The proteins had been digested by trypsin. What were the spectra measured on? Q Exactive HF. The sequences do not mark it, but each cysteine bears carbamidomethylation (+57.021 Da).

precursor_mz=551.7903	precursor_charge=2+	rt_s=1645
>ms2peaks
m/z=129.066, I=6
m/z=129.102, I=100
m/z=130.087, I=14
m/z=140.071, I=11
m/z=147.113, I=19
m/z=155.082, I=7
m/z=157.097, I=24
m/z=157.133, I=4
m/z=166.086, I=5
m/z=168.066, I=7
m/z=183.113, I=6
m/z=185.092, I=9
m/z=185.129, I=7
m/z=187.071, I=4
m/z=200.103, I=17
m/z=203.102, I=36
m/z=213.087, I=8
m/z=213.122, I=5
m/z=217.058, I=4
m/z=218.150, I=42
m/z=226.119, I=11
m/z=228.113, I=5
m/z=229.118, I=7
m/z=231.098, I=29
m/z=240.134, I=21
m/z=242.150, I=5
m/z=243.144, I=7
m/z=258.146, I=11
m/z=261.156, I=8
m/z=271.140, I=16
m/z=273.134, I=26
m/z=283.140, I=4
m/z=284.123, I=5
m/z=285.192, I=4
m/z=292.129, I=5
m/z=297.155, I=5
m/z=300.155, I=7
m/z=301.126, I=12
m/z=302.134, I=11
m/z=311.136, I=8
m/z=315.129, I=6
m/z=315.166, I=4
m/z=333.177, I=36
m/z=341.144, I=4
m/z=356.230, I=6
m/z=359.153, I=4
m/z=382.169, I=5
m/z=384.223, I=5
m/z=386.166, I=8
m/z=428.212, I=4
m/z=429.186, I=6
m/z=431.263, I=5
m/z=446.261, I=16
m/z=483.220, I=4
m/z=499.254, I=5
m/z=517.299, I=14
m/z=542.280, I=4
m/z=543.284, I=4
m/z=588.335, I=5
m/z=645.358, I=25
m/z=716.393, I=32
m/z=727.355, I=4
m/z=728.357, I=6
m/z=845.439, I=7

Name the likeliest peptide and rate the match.
GVTEAGAAIDAK (very strong, 99%)

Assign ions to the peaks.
{"y1": 147.113, "y2": 218.150, "y3": 333.177, "y4": 446.261, "y5": 517.299, "y6": 588.335, "y7": 645.358, "y8": 716.393, "y9": 845.439, "b2": 157.097, "b3": 258.146, "y1-NH3": 130.087, "y3-H2O": 315.166, "b3-H2O": 240.134, "a2": 129.102, "int(AG)": 129.066, "int(AI-CO)": 157.133, "int(AI)": 185.129, "int(DA)": 187.071, "int(AGA)": 200.103, "int(TE-CO)": 203.102, "int(TE-H2O)": 213.087, "int(ID)": 229.118, "int(TE)": 231.098, "int(AGAA)": 271.140, "int(TEA-H2O)": 284.123, "int(AID)": 300.155, "int(TEA)": 302.134}

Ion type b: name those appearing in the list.
b2 and b3.